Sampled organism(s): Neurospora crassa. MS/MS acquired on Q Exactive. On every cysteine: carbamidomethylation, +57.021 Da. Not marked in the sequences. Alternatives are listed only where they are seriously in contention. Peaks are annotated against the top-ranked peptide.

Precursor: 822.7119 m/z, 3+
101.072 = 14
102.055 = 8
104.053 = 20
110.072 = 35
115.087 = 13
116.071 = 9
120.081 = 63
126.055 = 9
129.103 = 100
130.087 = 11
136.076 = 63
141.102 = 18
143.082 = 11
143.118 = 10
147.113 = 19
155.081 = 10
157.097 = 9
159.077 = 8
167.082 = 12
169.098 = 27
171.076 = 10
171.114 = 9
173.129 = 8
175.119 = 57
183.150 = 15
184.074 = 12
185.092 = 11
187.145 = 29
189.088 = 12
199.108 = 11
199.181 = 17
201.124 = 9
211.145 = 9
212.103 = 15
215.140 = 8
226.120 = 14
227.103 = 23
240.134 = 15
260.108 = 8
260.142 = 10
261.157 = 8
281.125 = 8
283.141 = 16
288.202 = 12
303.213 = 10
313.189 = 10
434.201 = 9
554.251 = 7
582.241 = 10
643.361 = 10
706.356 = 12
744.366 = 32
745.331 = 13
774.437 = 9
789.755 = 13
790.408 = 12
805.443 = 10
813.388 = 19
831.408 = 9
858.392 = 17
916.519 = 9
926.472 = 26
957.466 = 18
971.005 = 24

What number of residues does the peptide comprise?
21 amino acid residues.

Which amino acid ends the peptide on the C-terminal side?
Arginine, R.

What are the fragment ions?
175.12 [y1], 434.20 [y4], 744.37 [y7], 260.11 [b2], 582.24 [b5], 858.39 [b7], 957.47 [b8], 813.39 [y8-H3PO4], 926.47 [y9-H3PO4], 706.36 [y13-H3PO4++], 554.25 [a5], 102.06 [imm. E], 104.05 [imm. M], 110.07 [imm. H], 136.08 [imm. Y]

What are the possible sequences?
VCANHYIVPEMKLS(+79.97)PNVGSDR 99%

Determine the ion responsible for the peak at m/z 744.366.
The annotation at m/z 744.366 is y7, which stands for the last 7 residues (PNVGSDR), charge 1+.

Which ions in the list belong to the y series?
y1, y4 and y7.

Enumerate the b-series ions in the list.
b2, b5, b7 and b8.